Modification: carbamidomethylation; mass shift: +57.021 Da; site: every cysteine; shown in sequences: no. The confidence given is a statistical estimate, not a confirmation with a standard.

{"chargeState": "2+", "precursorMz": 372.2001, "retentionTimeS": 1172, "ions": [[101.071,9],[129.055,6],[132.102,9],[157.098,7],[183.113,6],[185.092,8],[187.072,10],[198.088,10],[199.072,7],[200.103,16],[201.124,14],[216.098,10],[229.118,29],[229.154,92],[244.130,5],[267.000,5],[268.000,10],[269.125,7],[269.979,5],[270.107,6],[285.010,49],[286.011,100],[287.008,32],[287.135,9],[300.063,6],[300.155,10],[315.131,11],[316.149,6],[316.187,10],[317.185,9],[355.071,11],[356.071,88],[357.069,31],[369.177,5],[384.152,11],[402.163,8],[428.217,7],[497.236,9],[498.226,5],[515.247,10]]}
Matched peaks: 132.102 is y1, 229.154 is y2, 316.187 is y3, 229.118 is b2, 300.155 is b3, 428.217 is b4, 515.247 is b5, 497.236 is b5-H2O, 498.226 is b5-NH3, 201.124 is a2, 269.125 is AQS-H2O internal, 287.135 is AQS internal, 315.131 is DAQ internal, 402.163 is DAQS internal, 101.071 is Q immonium
Peptide candidates:
#1 LDAQSPL, probability 98%
Modifications: none
Chemical formula: C32H54N8O12
Calculated mass: 742.3861 Da
Bond coverage: 5 of 6
Protein match: Sperm acrosome developmental regulator (SPACDR, Q8IZ16)
Taxon: Homo sapiens

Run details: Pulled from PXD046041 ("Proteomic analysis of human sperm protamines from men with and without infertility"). Origin (species): Homo sapiens. Conditions of this sample: material: sperm; extract: acid-extracted protamines, gel bands of protamine 1 and 2. Proteolytic enzyme: trypsin. The spectra were recorded on Orbitrap Fusion Lumos.